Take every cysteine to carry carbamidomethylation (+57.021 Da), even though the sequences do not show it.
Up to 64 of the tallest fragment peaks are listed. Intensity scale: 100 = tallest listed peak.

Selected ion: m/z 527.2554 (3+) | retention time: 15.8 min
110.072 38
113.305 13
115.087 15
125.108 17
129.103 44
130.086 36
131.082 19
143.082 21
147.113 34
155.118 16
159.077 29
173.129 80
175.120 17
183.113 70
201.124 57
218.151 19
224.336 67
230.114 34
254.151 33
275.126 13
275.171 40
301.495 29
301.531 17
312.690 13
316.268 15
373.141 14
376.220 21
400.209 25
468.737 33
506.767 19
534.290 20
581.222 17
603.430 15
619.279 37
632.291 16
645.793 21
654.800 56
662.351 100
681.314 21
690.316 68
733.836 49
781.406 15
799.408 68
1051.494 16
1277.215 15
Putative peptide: LSAAADDHHGASATGAK (almost certain)
Share of listed intensity explained: 78%
Bonds covered: 13 of 16
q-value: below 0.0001
Measured neutral mass: 1578.744 Da
Annotated peaks:
110.072 38 H immonium
113.305 13 unknown
115.087 15 int. AA-28
125.108 17 unknown
129.103 44 y1-18
130.086 36 y1-17
131.082 19 int. SA-28
143.082 21 int. AA
147.113 34 y1
155.118 16 unknown
159.077 29 int. SA
173.129 80 a2
175.120 17 unknown
183.113 70 b2-18
201.124 57 b2
218.151 19 y2
224.336 67 unknown
230.114 34 int. SAA
254.151 33 b3-18
275.126 13 int. HH
275.171 40 y3
301.495 29 unknown
301.531 17 unknown
312.690 13 unknown
316.268 15 unknown
373.141 14 unknown
376.220 21 y4
400.209 25 y9(2+)
468.737 33 y10(2+)
506.767 19 unknown
534.290 20 y6
581.222 17 unknown
603.430 15 unknown
619.279 37 y13(2+)
632.291 16 unknown
645.793 21 y14-18(2+)
654.800 56 y14(2+)
662.351 100 y8
681.314 21 y15-18(2+)
690.316 68 y15(2+)
733.836 49 y16(2+)
781.406 15 unknown
799.408 68 y9
1051.494 16 y11
1277.215 15 unknown

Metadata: Material from Streptomyces peucetius subsp. caesius was analysed. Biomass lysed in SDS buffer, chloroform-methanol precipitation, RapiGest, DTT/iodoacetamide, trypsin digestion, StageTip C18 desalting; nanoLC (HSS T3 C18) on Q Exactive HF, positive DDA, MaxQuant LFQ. Digestion was done with trypsin. Instrument = Q Exactive HF; fragmentation = HCD.